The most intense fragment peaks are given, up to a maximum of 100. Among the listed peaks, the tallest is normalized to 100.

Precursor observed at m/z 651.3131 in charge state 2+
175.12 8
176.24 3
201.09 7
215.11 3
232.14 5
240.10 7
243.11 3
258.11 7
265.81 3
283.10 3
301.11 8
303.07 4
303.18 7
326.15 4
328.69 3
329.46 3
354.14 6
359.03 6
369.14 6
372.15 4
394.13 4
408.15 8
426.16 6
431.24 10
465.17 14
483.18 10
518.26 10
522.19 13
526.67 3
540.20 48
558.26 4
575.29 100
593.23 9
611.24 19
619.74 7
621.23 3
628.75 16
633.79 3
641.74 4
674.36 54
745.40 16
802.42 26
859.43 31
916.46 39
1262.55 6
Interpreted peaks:
175.12,y1
201.09,internal AE
215.11,y2-NH3
232.14,y2
240.10,b3-NH3
243.11,internal GGGA
258.11,internal GAE
301.11,internal EGGG
303.18,y3
369.14,b4-NH3
426.16,b5-NH3
431.24,y5
483.18,b6-NH3
518.26,y6
540.20,b7-NH3
558.26,y7-NH3
575.29,y7
611.24,b8-NH3
674.36,y8
745.40,y9
802.42,y10
859.43,y11
916.46,y12
Top hit: QGAEGGGAVGSGAAGR
Certainty: 0.99
Other contenders: nothing close
Mods: none; Chemical formula: C50H84N20O21; Calculated mass: 1300.6120 Da; Bonds covered: 11 of 15; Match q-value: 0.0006

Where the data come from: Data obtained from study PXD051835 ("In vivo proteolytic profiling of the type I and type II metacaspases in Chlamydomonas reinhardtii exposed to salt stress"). Sample from Chlamydomonas reinhardtii. Cell lysis, protein N-termini and lysines butyrylated with light (wild type) or heavy 13C4 (mutant) NHS-butyrate, 1:1 mixing, ArgC-like trypsin digestion, SCX N-terminal peptide enrichment, methionine oxidation; nanoLC C18, Q Exactive HF DDA top-8. The digesting enzyme was trypsin. The instrument used was Q Exactive HF.